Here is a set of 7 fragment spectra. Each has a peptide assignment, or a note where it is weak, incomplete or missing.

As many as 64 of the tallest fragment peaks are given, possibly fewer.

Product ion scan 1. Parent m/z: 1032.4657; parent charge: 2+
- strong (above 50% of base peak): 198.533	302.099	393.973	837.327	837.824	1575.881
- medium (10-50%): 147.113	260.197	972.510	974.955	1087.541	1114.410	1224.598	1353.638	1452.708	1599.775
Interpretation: DGEYFVEYDGGN[Ammonia-loss]TFNILK (0.20) / DGEYFVEYDGGNTFN[Ammonia-loss]ILK (0.20) / other (0.60)
Too few site-determining ions to place the modification firmly.
Peaks accounted for, assuming the first: 147.113 y1, 260.197 y2, 1224.598 y11, 1353.638 y12, 1452.708 y13, 1599.775 y14, 974.955 y17^2, 302.099 b3

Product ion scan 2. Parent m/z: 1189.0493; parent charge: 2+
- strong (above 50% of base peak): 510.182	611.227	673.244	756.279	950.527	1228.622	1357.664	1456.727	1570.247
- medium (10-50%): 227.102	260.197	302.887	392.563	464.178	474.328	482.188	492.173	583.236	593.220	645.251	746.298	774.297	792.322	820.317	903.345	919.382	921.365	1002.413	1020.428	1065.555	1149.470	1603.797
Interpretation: TPED[Dehydrated]GEYFVEYDGGNTFTILK (0.50) / T[Dehydrated]PEDGEYFVEYDGGNTFTILK (0.15) / TPE[Dehydrated]DGEYFVEYDGGNTFTILK (0.15) / other (0.20)
Too few site-determining ions to place the modification firmly.
Peaks accounted for, assuming the first: 260.197 y2, 474.328 y4, 950.527 y9, 1065.555 y10, 1228.622 y11, 1357.664 y12, 1456.727 y13, 1603.797 y14, 482.188 b5, 611.227 b6, 774.297 b7, 921.365 b8, 1020.428 b9, 1149.470 b10, 464.178 b5-H2O, 593.220 b6-H2O, 756.279 b7-H2O, 903.345 b8-H2O, 1002.413 b9-H2O, 583.236 a6, 746.298 a7, 227.102 int(PE), 510.182 int(PED[Dehydrated]GE), 673.244 int(PED[Dehydrated]GEY)

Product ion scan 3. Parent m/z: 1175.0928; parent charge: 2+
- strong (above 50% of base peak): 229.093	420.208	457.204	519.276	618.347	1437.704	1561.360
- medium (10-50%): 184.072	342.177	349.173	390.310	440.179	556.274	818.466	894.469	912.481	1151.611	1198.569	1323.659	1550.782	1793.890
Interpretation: [Carbamidomethyl]-GNLDVDKLNGDWFSIVVASDK (0.65) / other (0.35)
Peaks accounted for: 349.173 y3, 420.208 y4, 519.276 y5, 618.347 y6, 818.466 y8, 1151.611 y10, 1323.659 y12, 1437.704 y13, 1550.782 y14, 1793.890 y16, 229.093 b2, 342.177 b3, 457.204 b4, 556.274 b5, 912.481 b8, 1198.569 b11, 440.179 b4-NH3, 894.469 b8-H2O

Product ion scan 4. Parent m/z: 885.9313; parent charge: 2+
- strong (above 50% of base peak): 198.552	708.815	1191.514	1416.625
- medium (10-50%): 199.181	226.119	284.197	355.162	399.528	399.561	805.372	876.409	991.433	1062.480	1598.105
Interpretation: LLGAPQEADASEEGVQ[Deamidated]R (0.80) / other (0.20)
Peaks accounted for: 805.372 y7, 876.409 y8, 991.433 y9, 1062.480 y10, 1191.514 y11, 1416.625 y13, 708.815 y13^2, 284.197 b3, 199.181 a2, 226.119 int(PQ), 355.162 int(PQE)

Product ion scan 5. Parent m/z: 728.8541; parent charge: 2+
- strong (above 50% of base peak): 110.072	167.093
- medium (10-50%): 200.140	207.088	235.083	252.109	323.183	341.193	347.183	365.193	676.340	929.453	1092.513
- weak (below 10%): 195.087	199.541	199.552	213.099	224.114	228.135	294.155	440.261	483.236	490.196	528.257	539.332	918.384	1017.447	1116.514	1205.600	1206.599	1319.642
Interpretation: HNLYTC[Carbamidomethyl]EVVH[Carbamidomethyl]K (0.75) / other (0.25)
Peaks accounted for: 341.193 y2, 440.261 y3, 539.332 y4, 929.453 y7, 1092.513 y8, 1205.600 y9, 1319.642 y10, 252.109 b2, 365.193 b3, 528.257 b4, 918.384 b7, 1017.447 b8, 1116.514 b9, 323.183 y2-H2O, 235.083 b2-NH3, 347.183 b3-H2O, 224.114 a2, 200.140 int(NL-CO), 228.135 int(NL), 294.155 int(VH[Carbamidomethyl]), 490.196 int(TC[Carbamidomethyl]EV), 110.072 Imm-H, 1206.599 y9+i

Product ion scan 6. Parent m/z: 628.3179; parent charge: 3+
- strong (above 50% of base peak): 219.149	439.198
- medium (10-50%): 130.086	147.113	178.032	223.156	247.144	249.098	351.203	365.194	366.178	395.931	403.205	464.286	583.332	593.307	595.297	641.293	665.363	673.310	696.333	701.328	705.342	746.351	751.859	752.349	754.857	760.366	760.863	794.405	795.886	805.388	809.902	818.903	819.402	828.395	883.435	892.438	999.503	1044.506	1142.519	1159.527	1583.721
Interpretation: VFVQHIDVLENSLGFK and a calcium ion in place of two protons (+37.947 Da), position not fixed by the fragments (0.90)
Peaks accounted for: 147.113 y1, 351.203 y3, 464.286 y4, 665.363 y6, 794.405 y7, 1159.527 y10, 705.342 y12^2, 818.903 y14^2, 892.438 y15^2, 595.297 y15^3, 247.144 b2, 439.198 b7^2, 130.086 y1-NH3, 696.333 y12-H2O^2, 760.366 y13-H2O^2, 760.863 y13-NH3^2, 809.902 y14-H2O^2, 883.435 y15-H2O^2, 701.328 b12-H2O^2, 219.149 a2, 365.194 int(VQH), 819.402 y14^2+i

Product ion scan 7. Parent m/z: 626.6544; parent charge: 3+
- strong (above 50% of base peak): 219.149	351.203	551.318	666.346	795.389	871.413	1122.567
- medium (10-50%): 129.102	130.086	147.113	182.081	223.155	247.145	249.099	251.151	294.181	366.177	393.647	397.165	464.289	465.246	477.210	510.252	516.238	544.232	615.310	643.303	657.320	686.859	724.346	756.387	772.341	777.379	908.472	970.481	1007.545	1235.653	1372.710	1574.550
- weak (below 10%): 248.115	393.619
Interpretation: VFMQHIDVLEN[Deamidated]SLGFK (0.99)
Peaks accounted for: 147.113 y1, 294.181 y2, 351.203 y3, 464.289 y4, 551.318 y5, 666.346 y6, 795.389 y7, 908.472 y8, 1007.545 y9, 1122.567 y10, 1235.653 y11, 1372.710 y12, 686.859 y12^2, 247.145 b2, 643.303 b5, 756.387 b6, 871.413 b7, 970.481 b8, 129.102 y1-H2O, 130.086 y1-NH3, 777.379 y7-H2O, 219.149 a2, 615.310 a5, 223.155 int(HI-CO), 251.151 int(HI), 366.177 int(HID), 397.165 int(MQH), 465.246 int(HIDV), 510.252 int(MQHI), 544.232 int(FMQH)

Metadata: Source organism: Rattus norvegicus. Proteins were digested with trypsin.